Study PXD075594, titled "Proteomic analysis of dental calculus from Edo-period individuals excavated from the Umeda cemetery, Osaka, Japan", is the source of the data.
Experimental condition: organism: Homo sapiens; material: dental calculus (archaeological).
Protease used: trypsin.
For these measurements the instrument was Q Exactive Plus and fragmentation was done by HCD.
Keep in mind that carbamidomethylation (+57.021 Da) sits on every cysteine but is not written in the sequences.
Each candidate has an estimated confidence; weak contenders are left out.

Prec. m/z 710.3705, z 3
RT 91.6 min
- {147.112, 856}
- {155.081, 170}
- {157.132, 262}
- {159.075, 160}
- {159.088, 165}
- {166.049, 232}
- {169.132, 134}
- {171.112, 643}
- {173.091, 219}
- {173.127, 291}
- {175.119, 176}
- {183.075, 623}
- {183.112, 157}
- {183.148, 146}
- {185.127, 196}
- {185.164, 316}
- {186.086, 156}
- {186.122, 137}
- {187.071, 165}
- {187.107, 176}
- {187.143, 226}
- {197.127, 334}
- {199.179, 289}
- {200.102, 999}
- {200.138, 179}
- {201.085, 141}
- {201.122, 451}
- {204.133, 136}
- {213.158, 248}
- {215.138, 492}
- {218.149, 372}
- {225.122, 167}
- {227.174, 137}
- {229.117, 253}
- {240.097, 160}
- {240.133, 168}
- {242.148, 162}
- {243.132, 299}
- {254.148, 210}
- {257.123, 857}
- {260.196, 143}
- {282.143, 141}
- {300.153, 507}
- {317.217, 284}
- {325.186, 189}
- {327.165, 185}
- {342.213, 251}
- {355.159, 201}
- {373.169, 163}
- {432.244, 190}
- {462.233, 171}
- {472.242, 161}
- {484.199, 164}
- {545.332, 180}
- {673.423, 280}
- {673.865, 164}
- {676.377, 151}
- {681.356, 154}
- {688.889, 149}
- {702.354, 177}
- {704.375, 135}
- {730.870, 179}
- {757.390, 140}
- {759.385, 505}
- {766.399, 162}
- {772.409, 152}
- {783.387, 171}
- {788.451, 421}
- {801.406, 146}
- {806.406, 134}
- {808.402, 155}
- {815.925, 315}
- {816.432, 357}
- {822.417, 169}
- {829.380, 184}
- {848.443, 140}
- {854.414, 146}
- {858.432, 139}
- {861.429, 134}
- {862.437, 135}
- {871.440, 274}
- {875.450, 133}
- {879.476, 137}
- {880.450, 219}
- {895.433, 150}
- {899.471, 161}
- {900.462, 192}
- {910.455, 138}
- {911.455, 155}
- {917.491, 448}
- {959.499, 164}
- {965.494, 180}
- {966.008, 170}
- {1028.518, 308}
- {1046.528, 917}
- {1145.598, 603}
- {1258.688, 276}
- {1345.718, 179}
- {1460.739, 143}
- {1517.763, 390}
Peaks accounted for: y1 +K 147.11, y2 +A 218.15, y3 +V 317.22, y4 +D 432.24, y5 +L 545.33, y6 +K 673.42, y7 +D 788.45, y8 +E 917.49, y9 +E 1046.53, y10 +V 1145.60, y11 +L 1258.69, y12 +S 1345.72, y13 +N[+0.9840] 1460.74, y13^2+ 730.87, y14 +G 1517.76, y14^2+ 759.39, y15^2+ +I 815.93, y16^2+ +E 880.45, y18^2+ +GI 965.49, b2 +AQ 200.10, b3 +G 257.12, y2-H2O 200.14, y2-NH3 201.12, y8-H2O 899.47, y8-NH3 900.46, y9-H2O 1028.52, y16-H2O^2+ 871.44, b2-NH3 183.08, b3-NH3 240.10, internal GI 171.11, internal LV-CO 185.16, internal QG 186.09, internal LV 213.16, internal IE-CO 215.14, internal IE-H2O 225.12, internal VE 229.12, internal IE 243.13, internal GIE-H2O 282.14, internal GIE 300.15, internal EDK-H2O 355.16, internal EDK 373.17, internal DKLD 472.24, y15^2+ isotope 816.43
Best candidate: AQGIEIGN[+0.9840]SLVEEDKLDVAK
Conf.: 0.98
Mods: deamidation on N8 | Theoretical neutral mass: 2128.0899 Da | Matched intensity: 61% | Bonds covered: 18 of 19 | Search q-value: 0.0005 | Residues the ladder does not order: A1-Q2